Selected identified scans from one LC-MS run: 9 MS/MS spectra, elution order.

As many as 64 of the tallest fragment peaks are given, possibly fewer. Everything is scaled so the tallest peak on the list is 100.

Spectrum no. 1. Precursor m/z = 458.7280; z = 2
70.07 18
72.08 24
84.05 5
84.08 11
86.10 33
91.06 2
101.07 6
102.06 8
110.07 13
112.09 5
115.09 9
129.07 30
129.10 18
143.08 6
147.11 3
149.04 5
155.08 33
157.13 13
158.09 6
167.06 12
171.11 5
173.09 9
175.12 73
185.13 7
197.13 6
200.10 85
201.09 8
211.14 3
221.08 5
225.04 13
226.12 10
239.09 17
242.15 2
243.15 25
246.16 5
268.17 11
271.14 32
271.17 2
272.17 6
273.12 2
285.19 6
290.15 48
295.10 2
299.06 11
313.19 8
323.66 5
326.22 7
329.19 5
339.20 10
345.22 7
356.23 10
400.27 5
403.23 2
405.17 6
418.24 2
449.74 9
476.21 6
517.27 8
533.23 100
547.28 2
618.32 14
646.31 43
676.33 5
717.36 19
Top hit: AGAALGADDR
Conf.: 99%
Ions assigned:
70.07 18 ?
72.08 24 ?
84.05 5 ?
84.08 11 ?
86.10 33 imm L/I
91.06 2 ?
101.07 6 a2
102.06 8 ?
110.07 13 ?
112.09 5 imm R-NH3
115.09 9 internal AA-CO
129.07 30 b2
129.10 18 ?
143.08 6 internal AA
147.11 3 ?
149.04 5 ?
155.08 33 ?
157.13 13 internal AL-CO
158.09 6 y1-NH3
167.06 12 ?
171.11 5 internal LG
173.09 9 ?
175.12 73 y1
185.13 7 internal AL
197.13 6 ?
200.10 85 b3
201.09 8 ?
211.14 3 ?
221.08 5 ?
225.04 13 ?
226.12 10 ?
239.09 17 ?
242.15 2 internal ALG
243.15 25 a4
246.16 5 ?
268.17 11 ?
271.14 32 b4
271.17 2 ?
272.17 6 ?
273.12 2 y2-NH3
285.19 6 ?
290.15 48 y2
295.10 2 ?
299.06 11 ?
313.19 8 internal GAAL
323.66 5 y6++
326.22 7 ?
329.19 5 ?
339.20 10 ?
345.22 7 ?
356.23 10 ?
400.27 5 ?
403.23 2 ?
405.17 6 y3
418.24 2 ?
449.74 9 ?
476.21 6 y4
517.27 8 ?
533.23 100 y5
547.28 2 ?
618.32 14 ?
646.31 43 y6
676.33 5 ?
717.36 19 y7

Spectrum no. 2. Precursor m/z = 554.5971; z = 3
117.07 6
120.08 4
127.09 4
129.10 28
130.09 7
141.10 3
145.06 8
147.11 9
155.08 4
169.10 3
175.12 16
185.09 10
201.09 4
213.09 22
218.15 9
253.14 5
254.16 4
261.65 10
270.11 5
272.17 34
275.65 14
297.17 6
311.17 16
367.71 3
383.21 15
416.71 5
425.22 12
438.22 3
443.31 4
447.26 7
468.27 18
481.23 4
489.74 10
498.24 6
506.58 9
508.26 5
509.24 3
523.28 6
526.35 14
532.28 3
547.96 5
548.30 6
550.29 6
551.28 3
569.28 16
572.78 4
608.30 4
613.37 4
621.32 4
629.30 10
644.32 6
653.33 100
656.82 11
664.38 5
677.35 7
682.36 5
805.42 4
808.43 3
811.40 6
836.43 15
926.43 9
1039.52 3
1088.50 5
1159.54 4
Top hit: SGPDPRYPDTESAAAK
Conf.: 90%
Ions assigned:
117.07 6 a2
120.08 4 ?
127.09 4 ?
129.10 28 y1-H2O
130.09 7 y1-NH3
141.10 3 ?
145.06 8 b2
147.11 9 y1
155.08 4 ?
169.10 3 ?
175.12 16 ?
185.09 10 ?
201.09 4 ?
213.09 22 ?
218.15 9 y2
253.14 5 ?
254.16 4 ?
261.65 10 ?
270.11 5 internal GPD
272.17 34 ?
275.65 14 ?
297.17 6 ?
311.17 16 ?
367.71 3 ?
383.21 15 ?
416.71 5 ?
425.22 12 ?
438.22 3 ?
443.31 4 ?
447.26 7 y5
468.27 18 ?
481.23 4 ?
489.74 10 ?
498.24 6 ?
506.58 9 y14+++
508.26 5 ?
509.24 3 ?
523.28 6 ?
526.35 14 ?
532.28 3 ?
547.96 5 ?
548.30 6 ?
550.29 6 ?
551.28 3 ?
569.28 16 ?
572.78 4 ?
608.30 4 ?
613.37 4 ?
621.32 4 ?
629.30 10 internal PDPRY
644.32 6 y12-H2O++
653.33 100 y12++
656.82 11 ?
664.38 5 ?
677.35 7 y7
682.36 5 ?
805.42 4 ?
808.43 3 ?
811.40 6 ?
836.43 15 ?
926.43 9 ?
1039.52 3 ?
1088.50 5 ?
1159.54 4 ?

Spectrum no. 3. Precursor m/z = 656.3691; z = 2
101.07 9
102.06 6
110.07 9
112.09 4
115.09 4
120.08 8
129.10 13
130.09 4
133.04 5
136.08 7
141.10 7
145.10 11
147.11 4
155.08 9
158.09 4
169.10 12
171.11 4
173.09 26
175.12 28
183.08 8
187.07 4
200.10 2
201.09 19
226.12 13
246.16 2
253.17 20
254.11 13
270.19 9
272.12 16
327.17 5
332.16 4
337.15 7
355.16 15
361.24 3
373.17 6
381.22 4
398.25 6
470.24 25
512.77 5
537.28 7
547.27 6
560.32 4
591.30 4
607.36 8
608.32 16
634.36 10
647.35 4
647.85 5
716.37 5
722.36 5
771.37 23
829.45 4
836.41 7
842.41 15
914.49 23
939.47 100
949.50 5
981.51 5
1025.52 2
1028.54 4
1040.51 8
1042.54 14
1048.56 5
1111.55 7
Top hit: LRQPAWTQVGR
Conf.: 99%
Ions assigned:
101.07 9 imm Q
102.06 6 ?
110.07 9 ?
112.09 4 imm R-NH3
115.09 4 ?
120.08 8 ?
129.10 13 ?
130.09 4 ?
133.04 5 ?
136.08 7 ?
141.10 7 ?
145.10 11 ?
147.11 4 ?
155.08 9 ?
158.09 4 y1-NH3
169.10 12 ?
171.11 4 ?
173.09 26 ?
175.12 28 y1
183.08 8 ?
187.07 4 ?
200.10 2 ?
201.09 19 ?
226.12 13 ?
246.16 2 ?
253.17 20 b2-NH3
254.11 13 ?
270.19 9 b2
272.12 16 ?
327.17 5 ?
332.16 4 ?
337.15 7 ?
355.16 15 ?
361.24 3 ?
373.17 6 ?
381.22 4 b3-NH3
398.25 6 b3
470.24 25 ?
512.77 5 y9-H2O++
537.28 7 ?
547.27 6 ?
560.32 4 y5
591.30 4 ?
607.36 8 ?
608.32 16 ?
634.36 10 ?
647.35 4 ?
647.85 5 precursor-NH3++
716.37 5 ?
722.36 5 ?
771.37 23 ?
829.45 4 ?
836.41 7 ?
842.41 15 ?
914.49 23 y8
939.47 100 ?
949.50 5 ?
981.51 5 b8
1025.52 2 y9-NH3
1028.54 4 ?
1040.51 8 ?
1042.54 14 y9
1048.56 5 ?
1111.55 7 ?
Probable co-eluting peptide: EAATPAYAQYAR/2 at m/z 656.32, with b2 201.09, y2 246.16, b3 272.12, b4 373.17, y4 537.28, y5 608.32, y6 771.37, y7 842.41, y8 939.47, y9 1040.51

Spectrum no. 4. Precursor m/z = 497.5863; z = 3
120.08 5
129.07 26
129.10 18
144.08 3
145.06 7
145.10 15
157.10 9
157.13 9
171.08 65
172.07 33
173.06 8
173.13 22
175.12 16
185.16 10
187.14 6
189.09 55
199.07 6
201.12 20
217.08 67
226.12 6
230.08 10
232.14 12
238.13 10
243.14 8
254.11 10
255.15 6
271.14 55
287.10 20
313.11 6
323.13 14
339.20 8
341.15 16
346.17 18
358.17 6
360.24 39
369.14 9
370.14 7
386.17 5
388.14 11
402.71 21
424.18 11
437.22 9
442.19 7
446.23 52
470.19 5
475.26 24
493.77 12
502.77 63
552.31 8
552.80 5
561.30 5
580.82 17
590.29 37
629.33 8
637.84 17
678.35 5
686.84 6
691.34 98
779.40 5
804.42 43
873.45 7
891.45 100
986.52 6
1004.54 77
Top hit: TDNGVLSLTDDKGR
Conf.: 99%
Ions assigned:
120.08 5 ?
129.07 26 ?
129.10 18 internal GV-CO
144.08 3 internal NG-CO
145.06 7 ?
145.10 15 ?
157.10 9 internal GV
157.13 9 ?
171.08 65 ?
172.07 33 internal NG
173.06 8 ?
173.13 22 internal LS-CO
175.12 16 y1
185.16 10 ?
187.14 6 ?
189.09 55 a2
199.07 6 b2-H2O
201.12 20 internal LS
217.08 67 b2
226.12 6 ?
230.08 10 internal DN
232.14 12 y2
238.13 10 y4++
243.14 8 ?
254.11 10 ?
255.15 6 ?
271.14 55 internal NGV
287.10 20 internal DNG
313.11 6 b3-H2O
323.13 14 ?
339.20 8 ?
341.15 16 ?
346.17 18 y6++
358.17 6 ?
360.24 39 y3
369.14 9 ?
370.14 7 b4-H2O
386.17 5 internal DNGV
388.14 11 b4
402.71 21 y7++
424.18 11 ?
437.22 9 y8-H2O++
442.19 7 ?
446.23 52 y8++
470.19 5 b5-NH3
475.26 24 y4
493.77 12 y9-H2O++
502.77 63 y9++
552.31 8 y10++
552.80 5 ?
561.30 5 ?
580.82 17 y11++
590.29 37 y5
629.33 8 y12-NH3++
637.84 17 y12++
678.35 5 ?
686.84 6 y13-NH3++
691.34 98 y6
779.40 5 ?
804.42 43 y7
873.45 7 y8-H2O
891.45 100 y8
986.52 6 y9-H2O
1004.54 77 y9

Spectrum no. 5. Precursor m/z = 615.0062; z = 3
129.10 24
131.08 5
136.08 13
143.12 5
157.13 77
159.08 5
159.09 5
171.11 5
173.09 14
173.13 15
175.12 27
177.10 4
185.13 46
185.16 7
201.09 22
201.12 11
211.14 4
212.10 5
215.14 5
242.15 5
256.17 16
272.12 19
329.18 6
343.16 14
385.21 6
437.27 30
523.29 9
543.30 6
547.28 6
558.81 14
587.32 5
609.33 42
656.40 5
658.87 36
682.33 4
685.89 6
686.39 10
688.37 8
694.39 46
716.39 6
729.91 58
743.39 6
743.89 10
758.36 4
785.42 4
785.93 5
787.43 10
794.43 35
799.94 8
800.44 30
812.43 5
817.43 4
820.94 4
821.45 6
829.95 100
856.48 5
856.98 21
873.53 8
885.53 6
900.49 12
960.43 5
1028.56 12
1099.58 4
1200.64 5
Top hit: AIAEAAVTAGDTVIGTARR
Conf.: 99%
Ions assigned:
129.10 24 ?
131.08 5 internal GT-CO
136.08 13 ?
143.12 5 internal AV-CO
157.13 77 a2
159.08 5 internal GT
159.09 5 ?
171.11 5 internal AV
173.09 14 internal TA
173.13 15 internal VT-CO
175.12 27 y1
177.10 4 ?
185.13 46 b2
185.16 7 ?
201.09 22 internal AE
201.12 11 internal VT
211.14 4 ?
212.10 5 ?
215.14 5 ?
242.15 5 internal AAV
256.17 16 b3
272.12 19 internal AEA
329.18 6 internal VTAG
343.16 14 internal AEAA
385.21 6 b4
437.27 30 y8++
523.29 9 y10++
543.30 6 y5-NH3
547.28 6 ?
558.81 14 y11++
587.32 5 ?
609.33 42 y12++
656.40 5 ?
658.87 36 y13++
682.33 4 ?
685.89 6 ?
686.39 10 ?
688.37 8 ?
694.39 46 y14++
716.39 6 ?
729.91 58 y15++
743.39 6 ?
743.89 10 ?
758.36 4 ?
785.42 4 y16-H2O++
785.93 5 y16-H2O++ 13C
787.43 10 ?
794.43 35 y16++
799.94 8 ?
800.44 30 ?
812.43 5 ?
817.43 4 ?
820.94 4 y17-H2O++
821.45 6 ?
829.95 100 y17++
856.48 5 ?
856.98 21 ?
873.53 8 y8
885.53 6 ?
900.49 12 ?
960.43 5 ?
1028.56 12 ?
1099.58 4 y11-NH3
1200.64 5 y12-NH3

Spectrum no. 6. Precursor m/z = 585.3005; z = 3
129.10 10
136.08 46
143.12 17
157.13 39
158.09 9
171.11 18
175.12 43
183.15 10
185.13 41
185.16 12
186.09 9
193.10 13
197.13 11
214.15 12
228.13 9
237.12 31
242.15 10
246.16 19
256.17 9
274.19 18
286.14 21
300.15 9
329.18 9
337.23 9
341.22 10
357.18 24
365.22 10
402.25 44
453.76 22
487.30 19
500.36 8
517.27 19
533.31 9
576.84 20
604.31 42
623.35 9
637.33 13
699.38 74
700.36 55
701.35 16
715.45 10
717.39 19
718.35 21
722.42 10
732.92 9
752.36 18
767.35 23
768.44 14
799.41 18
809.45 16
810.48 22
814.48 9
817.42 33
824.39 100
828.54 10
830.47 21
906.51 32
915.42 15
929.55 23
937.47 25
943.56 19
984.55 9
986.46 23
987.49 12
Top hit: EHPGPISVIGYSDGLGR
Conf.: 90%
Ions assigned:
129.10 10 ?
136.08 46 imm Y
143.12 17 ?
157.13 39 ?
158.09 9 y1-NH3
171.11 18 ?
175.12 43 y1
183.15 10 ?
185.13 41 ?
185.16 12 ?
186.09 9 ?
193.10 13 ?
197.13 11 ?
214.15 12 ?
228.13 9 internal GLG
237.12 31 ?
242.15 10 ?
246.16 19 ?
256.17 9 ?
274.19 18 ?
286.14 21 internal DGL
300.15 9 ?
329.18 9 ?
337.23 9 ?
341.22 10 ?
357.18 24 ?
365.22 10 internal PGPI
402.25 44 y4
453.76 22 ?
487.30 19 ?
500.36 8 ?
517.27 19 y5
533.31 9 ?
576.84 20 ?
604.31 42 y6
623.35 9 ?
637.33 13 ?
699.38 74 ?
700.36 55 ?
701.35 16 ?
715.45 10 ?
717.39 19 ?
718.35 21 b7
722.42 10 ?
732.92 9 ?
752.36 18 ?
767.35 23 ?
768.44 14 ?
799.41 18 b8-H2O
809.45 16 ?
810.48 22 ?
814.48 9 ?
817.42 33 b8
824.39 100 y8
828.54 10 ?
830.47 21 ?
906.51 32 ?
915.42 15 ?
929.55 23 ?
937.47 25 y9
943.56 19 ?
984.55 9 ?
986.46 23 ?
987.49 12 ?

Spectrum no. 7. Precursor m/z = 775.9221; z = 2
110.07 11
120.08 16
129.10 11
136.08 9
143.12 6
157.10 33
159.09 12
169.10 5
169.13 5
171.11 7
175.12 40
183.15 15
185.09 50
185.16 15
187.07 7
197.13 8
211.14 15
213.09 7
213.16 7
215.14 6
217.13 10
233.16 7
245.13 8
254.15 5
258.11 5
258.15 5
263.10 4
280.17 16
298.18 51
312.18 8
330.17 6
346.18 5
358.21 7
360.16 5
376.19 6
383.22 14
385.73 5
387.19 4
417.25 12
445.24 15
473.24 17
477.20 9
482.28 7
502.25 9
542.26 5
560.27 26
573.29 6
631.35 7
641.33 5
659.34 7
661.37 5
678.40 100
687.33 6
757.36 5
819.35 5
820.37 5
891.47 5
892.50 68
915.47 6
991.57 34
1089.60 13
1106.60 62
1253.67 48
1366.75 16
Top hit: SPLFDVDVPVVAHR
Conf.: 99%
Ions assigned:
110.07 11 imm H
120.08 16 imm F
129.10 11 ?
136.08 9 ?
143.12 6 internal VA-CO
157.10 33 a2
159.09 12 ?
169.10 5 ?
169.13 5 internal VP-CO
171.11 7 internal VA
175.12 40 y1
183.15 15 internal PL-CO
185.09 50 b2
185.16 15 ?
187.07 7 ?
197.13 8 internal VP
211.14 15 internal PL
213.09 7 ?
213.16 7 ?
215.14 6 ?
217.13 10 ?
233.16 7 ?
245.13 8 ?
254.15 5 ?
258.11 5 ?
258.15 5 ?
263.10 4 internal FD
280.17 16 b3-H2O
298.18 51 b3
312.18 8 y2
330.17 6 ?
346.18 5 ?
358.21 7 internal PLF
360.16 5 ?
376.19 6 internal LFD
383.22 14 y3
385.73 5 ?
387.19 4 ?
417.25 12 a4
445.24 15 b4
473.24 17 internal PLFD
477.20 9 internal FDVD
482.28 7 y4
502.25 9 ?
542.26 5 b5-H2O
560.27 26 b5
573.29 6 ?
631.35 7 a6
641.33 5 b6-H2O
659.34 7 b6
661.37 5 y6-NH3
678.40 100 y6
687.33 6 internal PLFDVD
757.36 5 ?
819.35 5 ?
820.37 5 ?
891.47 5 ?
892.50 68 y8
915.47 6 ?
991.57 34 y9
1089.60 13 ?
1106.60 62 y10
1253.67 48 y11
1366.75 16 y12

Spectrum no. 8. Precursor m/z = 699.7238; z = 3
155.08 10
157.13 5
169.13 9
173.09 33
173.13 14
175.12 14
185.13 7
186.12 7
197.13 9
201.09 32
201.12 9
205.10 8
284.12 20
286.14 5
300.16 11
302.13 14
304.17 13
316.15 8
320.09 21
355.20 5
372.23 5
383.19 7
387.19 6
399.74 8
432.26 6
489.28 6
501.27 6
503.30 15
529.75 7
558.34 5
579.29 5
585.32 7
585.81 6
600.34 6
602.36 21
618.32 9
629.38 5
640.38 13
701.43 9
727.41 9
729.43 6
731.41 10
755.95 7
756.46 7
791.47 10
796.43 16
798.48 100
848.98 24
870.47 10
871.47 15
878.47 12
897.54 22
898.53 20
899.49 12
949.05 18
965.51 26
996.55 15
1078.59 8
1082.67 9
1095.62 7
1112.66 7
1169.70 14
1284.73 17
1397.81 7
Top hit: AETVDALLDSGKVPVVASVAR
Conf.: 99%
Ions assigned:
155.08 10 ?
157.13 5 internal AL-CO
169.13 9 internal VP-CO
173.09 33 a2
173.13 14 internal TV-CO
175.12 14 y1
185.13 7 internal AL
186.12 7 internal GK
197.13 9 internal VP
201.09 32 b2
201.12 9 internal TV
205.10 8 ?
284.12 20 b3-H2O
286.14 5 internal VDA
300.16 11 internal DAL
302.13 14 b3
304.17 13 ?
316.15 8 internal TVD
320.09 21 ?
355.20 5 ?
372.23 5 internal SGKV
383.19 7 b4-H2O
387.19 6 internal TVDA
399.74 8 y8++
432.26 6 y4
489.28 6 ?
501.27 6 ?
503.30 15 y5
529.75 7 ?
558.34 5 ?
579.29 5 ?
585.32 7 ?
585.81 6 ?
600.34 6 ?
602.36 21 y6
618.32 9 ?
629.38 5 ?
640.38 13 ?
701.43 9 y7
727.41 9 ?
729.43 6 ?
731.41 10 ?
755.95 7 y15++
756.46 7 y15++ 13C
791.47 10 y16++
796.43 16 ?
798.48 100 y8
848.98 24 y17++
870.47 10 ?
871.47 15 ?
878.47 12 ?
897.54 22 y9
898.53 20 y18++
899.49 12 ?
949.05 18 y19++
965.51 26 ?
996.55 15 ?
1078.59 8 ?
1082.67 9 y11
1095.62 7 ?
1112.66 7 ?
1169.70 14 y12
1284.73 17 y13
1397.81 7 y14

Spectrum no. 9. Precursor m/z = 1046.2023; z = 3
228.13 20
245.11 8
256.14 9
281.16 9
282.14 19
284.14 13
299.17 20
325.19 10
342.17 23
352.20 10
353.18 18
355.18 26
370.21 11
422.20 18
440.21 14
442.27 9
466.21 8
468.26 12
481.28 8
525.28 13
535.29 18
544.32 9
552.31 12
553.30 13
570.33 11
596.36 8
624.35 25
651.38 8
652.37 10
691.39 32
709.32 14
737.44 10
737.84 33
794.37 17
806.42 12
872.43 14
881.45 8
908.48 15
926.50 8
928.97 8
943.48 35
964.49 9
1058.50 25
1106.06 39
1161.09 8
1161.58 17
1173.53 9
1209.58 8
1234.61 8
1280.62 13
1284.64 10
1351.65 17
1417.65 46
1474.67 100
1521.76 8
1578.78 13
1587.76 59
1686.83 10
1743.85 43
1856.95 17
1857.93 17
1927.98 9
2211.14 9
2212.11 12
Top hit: QVAASLVEQPWALGVIGPFDDHDFGAAVAR
Conf.: 99%
Ions assigned:
228.13 20 b2
245.11 8 ?
256.14 9 internal PW-CO
281.16 9 b3-H2O
282.14 19 b3-NH3
284.14 13 internal PW
299.17 20 b3
325.19 10 ?
342.17 23 ?
352.20 10 b4-H2O
353.18 18 b4-NH3
355.18 26 internal PWA
370.21 11 b4
422.20 18 ?
440.21 14 b5-NH3
442.27 9 ?
466.21 8 ?
468.26 12 internal PWAL
481.28 8 ?
525.28 13 internal PWALG
535.29 18 ?
544.32 9 y6
552.31 12 b6-H2O
553.30 13 b6-NH3
570.33 11 b6
596.36 8 ?
624.35 25 internal PWALGV
651.38 8 b7-H2O
652.37 10 b7-NH3
691.39 32 y7
709.32 14 y13++
737.44 10 ?
737.84 33 y14++
794.37 17 ?
806.42 12 y8
872.43 14 y17++
881.45 8 ?
908.48 15 b9-H2O
926.50 8 b9
928.97 8 y18++
943.48 35 y9
964.49 9 y19++
1058.50 25 y10
1106.06 39 y21++
1161.09 8 ?
1161.58 17 y22-NH3++
1173.53 9 y11
1209.58 8 ?
1234.61 8 y23++
1280.62 13 ?
1284.64 10 ?
1351.65 17 ?
1417.65 46 y13
1474.67 100 y14
1521.76 8 ?
1578.78 13 ?
1587.76 59 y15
1686.83 10 y16
1743.85 43 y17
1856.95 17 ?
1857.93 17 ?
1927.98 9 y19
2211.14 9 ?
2212.11 12 ?

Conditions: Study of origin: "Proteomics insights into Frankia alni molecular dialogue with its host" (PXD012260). The sample analysed here came from Frankia alni ACN14a. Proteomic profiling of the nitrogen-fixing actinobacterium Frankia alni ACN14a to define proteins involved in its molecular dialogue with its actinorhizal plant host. Digestion of the proteins employed trypsin. Instrument of acquisition: Q Exactive.